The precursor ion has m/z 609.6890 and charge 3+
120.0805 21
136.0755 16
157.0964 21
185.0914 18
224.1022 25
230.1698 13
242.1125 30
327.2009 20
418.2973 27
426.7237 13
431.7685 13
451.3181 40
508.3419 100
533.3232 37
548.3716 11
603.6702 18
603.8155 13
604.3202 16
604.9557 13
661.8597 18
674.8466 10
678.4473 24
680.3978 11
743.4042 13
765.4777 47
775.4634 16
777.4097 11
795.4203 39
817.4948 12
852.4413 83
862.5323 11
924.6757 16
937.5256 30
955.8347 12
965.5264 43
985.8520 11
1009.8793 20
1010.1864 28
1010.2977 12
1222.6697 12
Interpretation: [TMTpro]-LDFDGLPSGIGK[TMTpro], confident, 99%
PTMs: a TMTpro tag on the N-terminus and a TMTpro tag on K12
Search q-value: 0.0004
Taxon: Homo sapiens
Observed mass: 1826.045 Da
Peak assignments:
- 508.3419: y2
- 852.4413: b5
- 765.4777: y5
- 965.5264: b6
- 451.3181: y1
- 795.4203: b4
- 533.3232: b2
- 242.1125: int. PSG
- 937.5256: a6
- 418.2973: b1
- 224.1022: int. PSG-18
- 678.4473: y4
- 157.0964: int. PS-28
- 120.0805: imm(F)
- 185.0914: int. PS
- 431.7685: y6^2
- 777.4097: b4-18
- 862.5323: y6
- 680.3978: b3

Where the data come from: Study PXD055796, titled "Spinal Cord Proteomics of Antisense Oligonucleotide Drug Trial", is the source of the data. Organism: Homo sapiens. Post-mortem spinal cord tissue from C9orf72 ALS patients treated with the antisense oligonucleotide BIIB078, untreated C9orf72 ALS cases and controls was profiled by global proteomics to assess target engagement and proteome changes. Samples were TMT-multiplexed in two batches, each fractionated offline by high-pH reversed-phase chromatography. The sample: run type: fraction series; material: spinal cord tissue; extract: high-pH reversed-phase peptide fraction; fraction: 05. The proteins had been digested by trypsin. Spectra from Orbitrap Astral, fragmentation method HCD.